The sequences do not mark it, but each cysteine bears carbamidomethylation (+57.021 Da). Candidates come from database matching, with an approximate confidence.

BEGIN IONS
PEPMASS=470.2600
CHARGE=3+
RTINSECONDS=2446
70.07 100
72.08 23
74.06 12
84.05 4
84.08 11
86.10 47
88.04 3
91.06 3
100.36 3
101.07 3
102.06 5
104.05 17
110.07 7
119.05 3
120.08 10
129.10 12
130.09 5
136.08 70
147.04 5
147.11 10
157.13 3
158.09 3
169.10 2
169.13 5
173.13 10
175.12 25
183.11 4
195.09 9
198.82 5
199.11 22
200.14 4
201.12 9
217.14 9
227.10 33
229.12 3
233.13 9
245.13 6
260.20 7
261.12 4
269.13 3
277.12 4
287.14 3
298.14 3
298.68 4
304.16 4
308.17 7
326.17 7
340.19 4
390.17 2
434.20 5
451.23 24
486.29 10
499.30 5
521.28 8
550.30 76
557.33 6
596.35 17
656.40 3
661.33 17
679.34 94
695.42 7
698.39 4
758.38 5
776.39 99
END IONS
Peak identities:
m/z 147.11: y1 +K
m/z 74.06: y1 2+
m/z 260.20: y2 +L
m/z 486.29: y4 +PE
m/z 557.33: y5 +A
m/z 656.40: y6 +V
m/z 195.09: b2 +GH
m/z 308.17: b3 +I
m/z 521.28: b5 +VN
m/z 129.10: y1-H2O
m/z 130.09: y1-NH3
m/z 298.14: internal APE
m/z 340.19: internal PEL
m/z 70.07: Imm-P
m/z 72.08: Imm-V
m/z 84.05: Imm-E-H2O
m/z 84.08: Imm-K-NH3
m/z 86.10: Imm-L/I
m/z 102.06: Imm-E
m/z 104.05: Imm-M
m/z 110.07: Imm-H
Hits:
#1 GHIVNMTVAPELK [secure]
Chemical formula: C62H105N17O18S
Theoretical neutral mass: 1407.7544 Da
Precursor mass error: +2.7 ppm
Bond coverage: 8 of 12
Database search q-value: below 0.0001
Stretches of unproven order: G1-H2, V4-N5, M6-T7, P10-E11
Probably co-isolated: YPEVFER [z=2] - y1 175.12, b2 261.12, y2 304.16, b3 390.17, y3 451.23, y4 550.30, y5 679.34, y6 776.39

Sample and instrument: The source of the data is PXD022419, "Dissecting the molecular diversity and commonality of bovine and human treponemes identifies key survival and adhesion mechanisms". Sample details: organism: Treponema phagedenis; material: cell pellet. Cleaved with trypsin. Analysis was carried out on Q Exactive.